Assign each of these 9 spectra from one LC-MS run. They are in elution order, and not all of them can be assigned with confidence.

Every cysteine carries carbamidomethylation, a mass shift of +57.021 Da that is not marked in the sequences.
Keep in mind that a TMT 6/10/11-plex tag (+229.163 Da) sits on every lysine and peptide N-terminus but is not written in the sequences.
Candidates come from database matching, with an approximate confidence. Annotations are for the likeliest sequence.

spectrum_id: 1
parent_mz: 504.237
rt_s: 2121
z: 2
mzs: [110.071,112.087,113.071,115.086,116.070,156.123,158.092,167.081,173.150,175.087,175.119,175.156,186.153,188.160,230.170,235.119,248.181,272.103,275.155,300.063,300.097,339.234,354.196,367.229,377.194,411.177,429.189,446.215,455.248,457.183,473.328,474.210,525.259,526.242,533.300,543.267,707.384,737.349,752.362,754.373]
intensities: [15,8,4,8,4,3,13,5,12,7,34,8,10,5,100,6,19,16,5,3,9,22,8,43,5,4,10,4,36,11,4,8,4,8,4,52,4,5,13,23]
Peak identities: no assignments
Leading candidate: unknown
Observed mass: 1006.459 Da

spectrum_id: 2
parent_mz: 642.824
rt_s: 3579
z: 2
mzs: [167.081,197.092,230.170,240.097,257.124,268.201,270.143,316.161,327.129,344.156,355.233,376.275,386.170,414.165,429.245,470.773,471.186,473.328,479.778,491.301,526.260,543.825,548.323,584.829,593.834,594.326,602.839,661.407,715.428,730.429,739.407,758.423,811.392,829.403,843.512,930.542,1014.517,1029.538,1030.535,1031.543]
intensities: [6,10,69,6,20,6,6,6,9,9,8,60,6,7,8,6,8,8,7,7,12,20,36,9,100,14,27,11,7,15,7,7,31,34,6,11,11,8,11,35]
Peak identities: no assignments
Leading candidate: none found
Observed mass: 1283.633 Da

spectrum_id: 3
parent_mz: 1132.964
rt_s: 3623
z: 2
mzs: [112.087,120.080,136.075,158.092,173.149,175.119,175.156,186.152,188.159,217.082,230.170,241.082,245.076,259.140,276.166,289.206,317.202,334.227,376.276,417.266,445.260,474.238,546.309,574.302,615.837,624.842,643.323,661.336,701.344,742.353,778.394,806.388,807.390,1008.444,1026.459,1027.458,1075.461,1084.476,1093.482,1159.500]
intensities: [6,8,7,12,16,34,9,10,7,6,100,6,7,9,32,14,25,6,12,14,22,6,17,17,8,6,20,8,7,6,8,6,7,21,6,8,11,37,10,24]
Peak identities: y1 175.119 | y2 276.166 | y10 1159.500 | b1 317.202 | b2 445.260 | b3 574.302 | b4 661.336 | y1-NH3 158.092 | y2-NH3 259.140 | b4-H2O 643.323 | b5-H2O 806.388 | b7-H3PO4 1008.444 | a1 289.206 | a2 417.266 | a3 546.309 | int ES 217.082 | imm(R-NH3) 112.087 | imm(F) 120.080 | imm(Y) 136.075 | tag ion 230.170
Leading candidate: SQESYS(+79.97)DMSSQSFSETR - 60%; alternatively SQESYSDMSSQSFS(+79.97)ETR - 10%; alternatively SQES(+79.97)YSDMSSQSFSETR - 5%; alternatively SQESYSDMS(+79.97)SQSFSETR - 5%
Observed mass: 2263.913 Da

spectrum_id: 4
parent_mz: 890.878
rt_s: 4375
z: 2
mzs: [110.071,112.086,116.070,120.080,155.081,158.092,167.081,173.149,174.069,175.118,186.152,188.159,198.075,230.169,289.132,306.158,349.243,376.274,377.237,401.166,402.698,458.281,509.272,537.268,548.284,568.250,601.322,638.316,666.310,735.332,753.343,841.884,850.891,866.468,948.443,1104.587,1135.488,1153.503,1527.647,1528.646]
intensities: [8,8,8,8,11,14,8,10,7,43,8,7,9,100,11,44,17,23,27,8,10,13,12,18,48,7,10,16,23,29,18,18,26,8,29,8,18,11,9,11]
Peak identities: y1 175.118 | y2 306.158 | y4 548.284 | y8 948.443 | b1 377.237 | b2 537.268 | b3 666.310 | y1-NH3 158.092 | y2-NH3 289.132 | b4-H3PO4 735.332 | b8-H3PO4 1135.488 | a1 349.243 | a2 509.272 | a3 638.316 | precursor-H3PO4^2 841.884 | int PTSD 401.166 | imm(R-NH3) 112.086 | imm(F) 120.080 | tag ion 230.169
Leading candidate: FCES(+79.97)PTSDLEMR - 85%; alternatively FCESPTS(+79.97)DLEMR - 5%; alternatively FCESPT(+79.97)SDLEMR - 5%
Chemical formula: C68[13C]4H115N17[15N]O28PS2; Observed mass: 1779.741 Da

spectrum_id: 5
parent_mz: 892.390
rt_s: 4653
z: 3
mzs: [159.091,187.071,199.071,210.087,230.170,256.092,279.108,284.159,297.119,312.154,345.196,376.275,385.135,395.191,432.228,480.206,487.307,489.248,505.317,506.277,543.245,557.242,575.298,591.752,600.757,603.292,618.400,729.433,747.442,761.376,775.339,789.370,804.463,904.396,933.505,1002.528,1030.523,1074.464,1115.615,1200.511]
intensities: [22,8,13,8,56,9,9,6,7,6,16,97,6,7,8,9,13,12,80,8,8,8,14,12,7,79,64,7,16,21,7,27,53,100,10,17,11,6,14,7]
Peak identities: no assignments
Leading candidate: unidentified
Observed mass: 2674.148 Da

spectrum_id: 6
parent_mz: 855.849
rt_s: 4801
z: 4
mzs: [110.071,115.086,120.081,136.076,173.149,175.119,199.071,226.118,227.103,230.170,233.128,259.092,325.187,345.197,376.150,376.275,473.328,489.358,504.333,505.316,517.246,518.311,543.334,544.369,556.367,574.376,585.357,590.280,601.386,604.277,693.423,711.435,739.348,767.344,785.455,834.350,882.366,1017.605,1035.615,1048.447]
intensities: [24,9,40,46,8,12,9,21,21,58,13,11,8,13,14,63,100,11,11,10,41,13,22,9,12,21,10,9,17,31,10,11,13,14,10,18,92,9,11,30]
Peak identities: y1 376.275 | y2 473.328 | y3 574.376 | y4 711.435 | y7 1035.615 | y7^2 518.311 | b1 345.197 | b3 517.246 | b4 604.277 | b5 767.344 | b6 882.366 | y3-H2O 556.367 | y4-H2O 693.423 | y7-H2O 1017.605 | a5 739.348 | int PQ 226.118 | int EE 259.092 | int PQV 325.187 | int YDP 376.150 | imm(H) 110.071 | imm(F) 120.081 | imm(Y) 136.076 | tag ion 230.170
Leading candidate: DGDSYDPYDFS(+79.97)DT(+79.97)EEEMPQVHTPK - 35%; alternatively DGDSYDPY(+79.97)DFS(+79.97)DTEEEMPQVHTPK - 35%; alternatively DGDSYDPY(+79.97)DFSDT(+79.97)EEEMPQVHTPK - 20%
Observed mass: 3419.367 Da

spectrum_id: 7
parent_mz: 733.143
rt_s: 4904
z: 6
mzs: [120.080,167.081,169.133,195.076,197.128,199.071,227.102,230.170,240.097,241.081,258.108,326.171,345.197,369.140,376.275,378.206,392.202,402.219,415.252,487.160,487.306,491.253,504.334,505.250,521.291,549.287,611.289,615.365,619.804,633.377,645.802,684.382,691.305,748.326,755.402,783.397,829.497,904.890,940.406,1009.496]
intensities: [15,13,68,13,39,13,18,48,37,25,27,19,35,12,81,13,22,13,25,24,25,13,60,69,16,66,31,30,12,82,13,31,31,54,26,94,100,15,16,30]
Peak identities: no assignments
Leading candidate: no confident match
Observed mass: 4392.814 Da

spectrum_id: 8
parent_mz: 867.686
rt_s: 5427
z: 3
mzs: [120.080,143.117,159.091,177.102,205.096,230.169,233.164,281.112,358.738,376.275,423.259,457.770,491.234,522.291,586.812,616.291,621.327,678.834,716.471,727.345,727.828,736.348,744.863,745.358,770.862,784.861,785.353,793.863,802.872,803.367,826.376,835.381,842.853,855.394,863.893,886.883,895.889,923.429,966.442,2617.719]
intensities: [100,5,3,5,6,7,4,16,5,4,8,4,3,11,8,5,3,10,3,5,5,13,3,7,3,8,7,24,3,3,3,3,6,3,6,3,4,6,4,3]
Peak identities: no assignments
Leading candidate: none found
Observed mass: 2600.036 Da

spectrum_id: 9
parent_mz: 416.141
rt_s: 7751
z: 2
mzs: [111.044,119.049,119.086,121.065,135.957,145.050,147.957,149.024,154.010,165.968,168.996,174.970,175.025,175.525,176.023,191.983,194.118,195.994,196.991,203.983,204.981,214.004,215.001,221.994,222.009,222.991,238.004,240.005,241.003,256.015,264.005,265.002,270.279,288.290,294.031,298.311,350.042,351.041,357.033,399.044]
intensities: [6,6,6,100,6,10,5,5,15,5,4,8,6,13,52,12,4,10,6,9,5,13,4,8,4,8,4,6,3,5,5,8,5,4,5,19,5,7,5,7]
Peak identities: no assignments
Leading candidate: unidentified
Observed mass: 830.267 Da

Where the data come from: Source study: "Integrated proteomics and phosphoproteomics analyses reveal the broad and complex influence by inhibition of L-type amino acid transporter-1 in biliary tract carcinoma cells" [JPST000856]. Organism of origin: Homo sapiens. Digestion of the proteins employed trypsin. Analysis was carried out on Q Exactive.